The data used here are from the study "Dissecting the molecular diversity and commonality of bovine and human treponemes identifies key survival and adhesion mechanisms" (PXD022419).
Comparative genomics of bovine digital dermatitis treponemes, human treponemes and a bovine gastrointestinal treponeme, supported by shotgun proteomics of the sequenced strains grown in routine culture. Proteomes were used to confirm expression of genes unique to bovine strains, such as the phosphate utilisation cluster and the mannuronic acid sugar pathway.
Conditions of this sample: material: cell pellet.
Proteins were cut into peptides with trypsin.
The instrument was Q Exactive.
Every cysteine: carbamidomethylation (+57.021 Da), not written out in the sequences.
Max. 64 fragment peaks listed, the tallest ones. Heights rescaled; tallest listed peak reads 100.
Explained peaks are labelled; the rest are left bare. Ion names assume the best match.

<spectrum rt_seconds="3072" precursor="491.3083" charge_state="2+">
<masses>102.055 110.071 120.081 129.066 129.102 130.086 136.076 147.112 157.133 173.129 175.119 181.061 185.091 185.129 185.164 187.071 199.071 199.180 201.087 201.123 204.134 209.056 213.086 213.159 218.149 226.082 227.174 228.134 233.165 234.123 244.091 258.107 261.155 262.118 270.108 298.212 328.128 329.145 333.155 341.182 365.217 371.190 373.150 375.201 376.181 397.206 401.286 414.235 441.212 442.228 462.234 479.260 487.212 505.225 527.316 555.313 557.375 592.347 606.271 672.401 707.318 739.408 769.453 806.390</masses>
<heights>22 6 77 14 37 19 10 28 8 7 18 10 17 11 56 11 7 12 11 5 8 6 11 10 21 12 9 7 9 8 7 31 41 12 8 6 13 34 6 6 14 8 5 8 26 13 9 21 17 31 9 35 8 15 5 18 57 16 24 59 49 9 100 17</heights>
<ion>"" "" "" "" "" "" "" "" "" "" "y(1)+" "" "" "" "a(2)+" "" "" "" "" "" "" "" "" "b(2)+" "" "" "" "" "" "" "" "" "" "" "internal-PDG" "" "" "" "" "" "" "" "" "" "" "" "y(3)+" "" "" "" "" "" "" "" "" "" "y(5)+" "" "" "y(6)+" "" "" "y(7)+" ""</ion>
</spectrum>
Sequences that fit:
1. IVPDGVLLR (very strong, 99%)
Elemental formula: C45H80N12O12 | Explained intensity: 26% | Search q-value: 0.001 | From protein: Methyl-accepting transducer domain-containing protein (HMPREF9195_00883, A0AA87TFC8) | Position in protein: 37-45
Likely also present: AGEAIIIVTTEDGGK (3+, m/z 491.93): b(2)+ 129.066, y(1)+ 147.112, y(2)+ 204.134, b(3)+ 258.107, y(3)+ 261.155, b(4)+ 329.145, y(4)+ 376.181, b(5)+ 442.228, y(5)+ 505.225, b(6)+ 555.313, y(6)+ 606.271, y(7)+ 707.318, y(8)+ 806.390